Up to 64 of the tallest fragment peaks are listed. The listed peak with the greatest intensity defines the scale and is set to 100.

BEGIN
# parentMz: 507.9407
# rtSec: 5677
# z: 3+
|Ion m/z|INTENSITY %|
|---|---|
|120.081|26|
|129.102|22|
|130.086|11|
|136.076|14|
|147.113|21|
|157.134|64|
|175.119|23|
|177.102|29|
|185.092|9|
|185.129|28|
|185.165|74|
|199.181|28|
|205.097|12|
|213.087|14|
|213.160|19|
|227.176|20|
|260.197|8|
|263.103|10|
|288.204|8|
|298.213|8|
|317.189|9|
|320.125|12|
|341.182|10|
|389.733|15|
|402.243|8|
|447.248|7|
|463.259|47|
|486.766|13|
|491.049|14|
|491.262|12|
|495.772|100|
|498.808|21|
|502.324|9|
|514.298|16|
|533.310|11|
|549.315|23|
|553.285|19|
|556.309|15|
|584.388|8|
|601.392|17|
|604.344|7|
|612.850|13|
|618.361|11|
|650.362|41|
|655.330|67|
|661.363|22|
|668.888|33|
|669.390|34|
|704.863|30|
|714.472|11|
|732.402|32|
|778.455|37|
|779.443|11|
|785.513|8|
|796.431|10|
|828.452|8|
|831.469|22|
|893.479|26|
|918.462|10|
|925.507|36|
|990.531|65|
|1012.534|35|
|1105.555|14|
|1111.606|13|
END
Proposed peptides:
1) IVGFDPDKTFQVR 99%
Modified residues: none
Precursor error: +1.0 ppm
Backbone bonds with an ion: 10 of 12
Organism: Mycobacterium tuberculosis
Order not shown by the fragments: G3-F4, Q11-V12
Peaks accounted for:
y8++: 495.772
a2: 185.165
y11++: 655.330
y8: 990.531
y5: 650.362
y6: 778.455
y12++: 704.863
internal GF-CO: 177.102
immonium F: 120.081
y7: 893.479
y4: 549.315
y1: 175.119
b2: 213.160
y9++: 553.285
y6++: 389.733
y9: 1105.555
internal DP: 213.087
y8-H2O++: 486.766
internal GF: 205.097
internal GFD: 320.125
internal FD: 263.103
internal PDK: 341.182
internal DP-CO: 185.092
y3: 402.243
y7++: 447.248
Likely co-fragmented peptide: ALILVSPEDRPALK (3+), giving y1 147.113, b2 185.129, y2 260.197, b3 298.213, y5 584.388, y7 828.452, y8 925.507, y10 1111.606

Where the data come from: Biological source: Mycobacterium tuberculosis H37Rv. Proteolytic enzyme: trypsin. Data acquired on Orbitrap Eclipse.